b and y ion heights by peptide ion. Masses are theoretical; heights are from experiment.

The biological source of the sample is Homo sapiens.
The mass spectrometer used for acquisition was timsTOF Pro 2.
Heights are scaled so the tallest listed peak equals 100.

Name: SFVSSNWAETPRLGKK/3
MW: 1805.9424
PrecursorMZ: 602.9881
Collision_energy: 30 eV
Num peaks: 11
235.11 31 b2
332.23 22 y3
421.21 26 b4
500.30 57 y9++
650.36 25 y11++
693.88 37 y12++
698.47 16 y6
737.39 35 y13++
786.93 100 y14++
999.59 15 y9
1008.44 19 b9

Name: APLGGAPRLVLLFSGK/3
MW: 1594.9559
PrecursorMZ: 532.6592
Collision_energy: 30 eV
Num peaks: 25
204.13 7 y2
282.18 6 b3
291.17 13 y3
339.20 6 b4
396.22 3 b5
438.23 26 y4
467.26 7 b6
523.33 5 b11++
551.32 11 y5
565.36 16 y10++
600.88 9 y11++
629.39 18 y12++
657.90 100 y13++
664.40 6 y6
696.92 5 b14++
714.44 83 y14++
720.42 3 b8
762.97 8 y15++
763.47 16 y7
876.56 4 y8
932.57 2 b10
1045.65 6 b11
1129.71 5 y10
1158.74 5 b12
1314.79 3 y13

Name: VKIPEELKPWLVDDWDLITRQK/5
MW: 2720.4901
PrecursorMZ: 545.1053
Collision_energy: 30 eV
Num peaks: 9
437.26 100 y7++
530.30 63 y8++
532.32 53 y4
610.86 98 b10++
645.33 45 y10++
696.39 78 b6
758.49 61 y6
844.44 58 y13++
873.52 32 y7

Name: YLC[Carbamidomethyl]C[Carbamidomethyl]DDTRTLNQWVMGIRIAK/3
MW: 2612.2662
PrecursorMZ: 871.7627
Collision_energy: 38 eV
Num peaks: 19
437.19 100 b3
444.28 97 y8++
487.34 96 y4
597.22 9 b4
601.35 76 y10++
649.78 47 b10++
657.44 79 y6
712.24 38 b5
770.83 83 b12++
788.48 61 y7
863.87 92 b13++
887.55 50 y8
894.01 97 y15++
913.40 74 b14++
1073.63 45 y9
1089.05 27 y18++
1142.03 65 b18++
1169.07 68 y19++
1315.73 58 y11

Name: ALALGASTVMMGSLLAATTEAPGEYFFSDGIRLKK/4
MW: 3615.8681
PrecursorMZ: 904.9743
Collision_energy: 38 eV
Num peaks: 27
256.17 45 b3
369.25 62 b4
426.27 24 b5
497.31 38 b6
584.34 74 b7
687.38 46 y11++
714.50 22 y6
784.46 41 b9
828.94 41 y14++
864.46 79 y15++
915.50 35 b10
928.98 100 y16++
979.50 57 y17++
1030.03 68 y18++
1046.54 43 b11
1065.55 57 y19++
1101.07 40 y20++
1103.56 62 b12
1157.61 40 y21++
1190.59 35 b13
1214.15 31 y22++
1257.67 28 y23++
1286.18 5 y24++
1351.70 16 y25++
1417.22 4 y26++
1559.82 24 y13
1596.31 26 y30++

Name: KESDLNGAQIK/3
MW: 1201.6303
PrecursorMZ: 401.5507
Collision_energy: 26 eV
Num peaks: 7
260.20 71 y2
388.26 49 y3
460.20 79 b4
516.31 100 y5
573.29 65 b5
630.36 80 y6
744.35 40 b7

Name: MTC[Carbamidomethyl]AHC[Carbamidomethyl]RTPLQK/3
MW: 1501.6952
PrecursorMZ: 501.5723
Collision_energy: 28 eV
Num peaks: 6
275.17 57 y2
520.28 59 y8++
614.77 66 b10++
635.81 100 y10++
686.33 81 y11++
1110.58 34 y9

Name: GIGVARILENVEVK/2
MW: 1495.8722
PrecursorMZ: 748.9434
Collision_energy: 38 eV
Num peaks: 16
228.13 61 b3
246.18 56 y2
375.22 56 y3
474.29 40 y4
554.34 59 b6
588.34 41 y5
667.42 31 b7
717.38 36 y6
780.51 42 b8
830.46 22 y7
909.55 41 b9
1023.59 35 b10
1122.66 31 b11
1251.71 100 b12
1326.77 20 y12
1350.77 48 b13

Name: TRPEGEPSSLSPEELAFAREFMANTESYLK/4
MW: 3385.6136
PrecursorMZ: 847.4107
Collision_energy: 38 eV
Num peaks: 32
370.69 100 y6++
384.19 76 b7++
427.70 6 b8++
427.72 73 y7++
471.22 79 b9++
527.76 22 b10++
528.76 83 y9++
571.28 85 b11++
670.32 79 b6
684.33 79 b13++
740.38 49 y6
748.85 64 b14++
805.39 60 b15++
853.91 55 y14++
854.40 45 b8
854.43 98 y7
889.43 26 y15++
925.46 40 y8
941.43 55 b9
945.97 67 y16++
1010.50 32 y17++
1028.01 60 b19++
1054.52 38 b10
1056.50 43 y9
1075.02 49 y18++
1123.54 61 y19++
1141.55 72 b11
1167.06 55 y20++
1223.60 48 y21++
1231.59 64 b22++
1332.61 28 y11
1367.64 46 b13